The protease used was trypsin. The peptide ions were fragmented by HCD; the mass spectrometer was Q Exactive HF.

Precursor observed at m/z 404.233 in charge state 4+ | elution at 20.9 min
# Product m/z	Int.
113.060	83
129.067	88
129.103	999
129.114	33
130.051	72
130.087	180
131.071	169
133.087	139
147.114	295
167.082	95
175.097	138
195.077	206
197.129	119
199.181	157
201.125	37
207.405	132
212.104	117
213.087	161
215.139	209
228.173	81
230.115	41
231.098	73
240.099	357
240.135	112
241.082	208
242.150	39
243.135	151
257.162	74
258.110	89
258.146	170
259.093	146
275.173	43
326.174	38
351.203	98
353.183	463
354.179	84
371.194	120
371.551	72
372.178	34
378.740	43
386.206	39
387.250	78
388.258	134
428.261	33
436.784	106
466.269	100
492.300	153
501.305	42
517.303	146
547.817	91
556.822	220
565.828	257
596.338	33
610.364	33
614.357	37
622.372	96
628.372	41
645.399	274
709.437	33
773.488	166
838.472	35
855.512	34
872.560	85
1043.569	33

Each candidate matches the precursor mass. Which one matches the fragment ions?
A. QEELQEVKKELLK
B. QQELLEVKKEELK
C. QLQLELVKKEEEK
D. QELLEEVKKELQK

Candidate D.

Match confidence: confident, 99%
Explained peaks: 129.103 y1-18, 353.183 b3-18, 240.099 b2-18, 147.114 y1, 645.399 y5, 565.828 y9^2, 556.822 y9-18^2, 215.139 int(EL-28), 241.082 b2-17, 130.087 y1-17, 258.146 y2-17, 773.488 y6, 492.300 y8-18^2, 243.135 int(EL), 517.303 y4, 259.093 int(EE), 388.258 y3, 371.194 b3, 436.784 y7^2, 466.269 b4-18, 622.372 y10^2, 258.110 b2, 872.560 y7, 228.173 int(VK), 387.250 y6^2, 257.162 y2-18, 231.098 int(EE-28), 378.740 y6-17^2, 275.173 y2, 501.305 y8^2, 230.115 a2, 628.372 y5-17, 242.150 int(LQ), 372.178 int(LEE)